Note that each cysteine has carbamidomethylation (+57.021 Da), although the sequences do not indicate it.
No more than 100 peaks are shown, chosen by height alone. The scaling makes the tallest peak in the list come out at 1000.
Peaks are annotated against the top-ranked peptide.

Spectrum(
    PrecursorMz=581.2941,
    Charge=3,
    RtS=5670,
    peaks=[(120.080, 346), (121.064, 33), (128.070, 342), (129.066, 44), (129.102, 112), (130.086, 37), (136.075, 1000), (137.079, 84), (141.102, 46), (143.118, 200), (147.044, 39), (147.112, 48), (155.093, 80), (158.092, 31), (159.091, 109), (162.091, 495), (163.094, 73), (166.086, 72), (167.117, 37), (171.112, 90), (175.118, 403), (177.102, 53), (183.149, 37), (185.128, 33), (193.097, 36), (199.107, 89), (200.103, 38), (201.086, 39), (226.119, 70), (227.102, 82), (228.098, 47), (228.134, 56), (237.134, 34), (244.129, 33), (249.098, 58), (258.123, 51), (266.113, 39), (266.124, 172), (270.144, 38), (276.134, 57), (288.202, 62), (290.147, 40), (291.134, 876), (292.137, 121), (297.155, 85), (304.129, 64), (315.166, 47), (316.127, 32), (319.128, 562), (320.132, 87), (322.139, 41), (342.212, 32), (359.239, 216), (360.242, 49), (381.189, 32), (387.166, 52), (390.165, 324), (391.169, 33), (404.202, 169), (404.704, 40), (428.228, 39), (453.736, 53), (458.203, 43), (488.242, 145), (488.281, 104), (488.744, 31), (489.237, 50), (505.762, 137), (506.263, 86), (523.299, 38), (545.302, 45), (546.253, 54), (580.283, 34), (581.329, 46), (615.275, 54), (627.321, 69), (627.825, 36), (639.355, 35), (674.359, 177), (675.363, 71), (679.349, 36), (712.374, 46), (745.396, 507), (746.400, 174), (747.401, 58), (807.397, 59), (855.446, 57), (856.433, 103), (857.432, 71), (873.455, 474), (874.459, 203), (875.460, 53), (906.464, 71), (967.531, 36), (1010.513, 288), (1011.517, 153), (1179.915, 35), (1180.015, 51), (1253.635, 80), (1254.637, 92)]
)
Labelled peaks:
175.12	y1+
288.20	y2+
359.24	y3+
488.28	y4+
674.36	y5+
745.40	y6+
873.46	y7+
1010.51	y8+
505.76	y8++
1253.64	y11+
627.32	y11++
712.37	y13++
319.13	b2+
390.17	b3+
489.24	b4+
546.25	b5+
158.09	y1-NH3+
342.21	y3-NH3+
855.45	y7-H2O+
856.43	y7-NH3+
428.23	y7-H2O++
615.28	b6-H2O+
162.09	a1+
291.13	a2+
143.12	int. AV-CO
171.11	int. AV
185.13	int. AI
200.10	int. QA
201.09	int. EA
226.12	int. VGS-H2O
228.13	int. AVG
237.13	int. VH
244.13	int. VGS
258.12	int. AW
266.12	int. HQ
315.17	int. AVGS
316.13	int. WE
381.19	int. GSVH
387.17	int. AWE
458.20	int. AWEA
136.08	Imm-Y
159.09	Imm-W
137.08	Imm-Y 13C
163.09	a1+ 13C
292.14	a2+ 13C
320.13	b2+ 13C
360.24	y3+ 13C
391.17	b3+ 13C
506.26	y8++ 13C
627.83	y11++ 13C
675.36	y5+ 13C
746.40	y6+ 13C
747.40	y6+ 13C2
857.43	y7-NH3+ 13C
874.46	y7+ 13C
875.46	y7+ 13C2
1011.52	y8+ 13C
1254.64	y11+ 13C
First choice: (+26.02)-YEAVGSVHQAWEAIR (probable)
Modifications: an acetaldehyde adduct on the N-terminus; Intensity explained: 75%; Backbone bonds with an ion: 12 of 14; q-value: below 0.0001; Taxon: Homo sapiens; Stretches of unproven order: Y1-E2, S6-V7

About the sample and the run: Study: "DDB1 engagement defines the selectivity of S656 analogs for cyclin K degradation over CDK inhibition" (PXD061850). Sampled organism(s): Homo sapiens. The digesting enzyme was trypsin. The instrument in this experiment was Q Exactive HF; ions were fragmented by HCD.